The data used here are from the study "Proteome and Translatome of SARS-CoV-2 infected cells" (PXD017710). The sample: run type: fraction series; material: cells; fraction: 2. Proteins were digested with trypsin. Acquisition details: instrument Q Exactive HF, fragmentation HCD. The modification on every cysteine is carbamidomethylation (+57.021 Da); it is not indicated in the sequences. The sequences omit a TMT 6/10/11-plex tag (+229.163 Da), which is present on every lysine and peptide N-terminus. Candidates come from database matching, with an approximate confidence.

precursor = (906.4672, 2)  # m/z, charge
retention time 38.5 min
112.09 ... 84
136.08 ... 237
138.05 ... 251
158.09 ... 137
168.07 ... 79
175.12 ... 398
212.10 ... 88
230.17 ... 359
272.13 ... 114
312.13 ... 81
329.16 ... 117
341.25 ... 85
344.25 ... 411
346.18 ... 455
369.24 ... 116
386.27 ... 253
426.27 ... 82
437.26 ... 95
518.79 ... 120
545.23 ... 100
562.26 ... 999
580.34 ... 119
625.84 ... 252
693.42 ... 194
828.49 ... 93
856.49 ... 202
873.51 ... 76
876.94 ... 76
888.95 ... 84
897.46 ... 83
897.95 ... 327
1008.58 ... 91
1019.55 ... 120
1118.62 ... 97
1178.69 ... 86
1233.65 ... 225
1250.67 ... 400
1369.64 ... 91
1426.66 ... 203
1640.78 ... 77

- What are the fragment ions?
  y1 175.12; y3 346.18; y5 562.26; y12 1369.64; y13 1426.66; b1 386.27; b6 873.51; b7(2+) 518.79; b9 1250.67; b9(2+) 625.84; y1-17 158.09; y2-17 272.13; y3-17 329.16; y5-17 545.23; b2-17 426.27; b4-17 580.34; b5-17 693.42; b6-17 856.49; b7-17 1019.55; b8-17 1118.62; b9-17 1233.65; parent-18(2+) 897.46; parent-17(2+) 897.95; int(GPG) 212.10; Imm-R-17 112.09; Imm-Y 136.08; tag ion 230.17

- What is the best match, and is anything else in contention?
  RGPGLYYVDSEGNR (prob. 99%)

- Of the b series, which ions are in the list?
  b1, b6, b7 and b9.

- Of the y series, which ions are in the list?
  y1, y3, y5, y12 and y13.

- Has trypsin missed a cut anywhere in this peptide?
  Cleavage was missed after R1, for a total of 1.

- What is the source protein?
  Proteasome subunit beta type-5 (PSMB5, P28074), residues 166 to 179.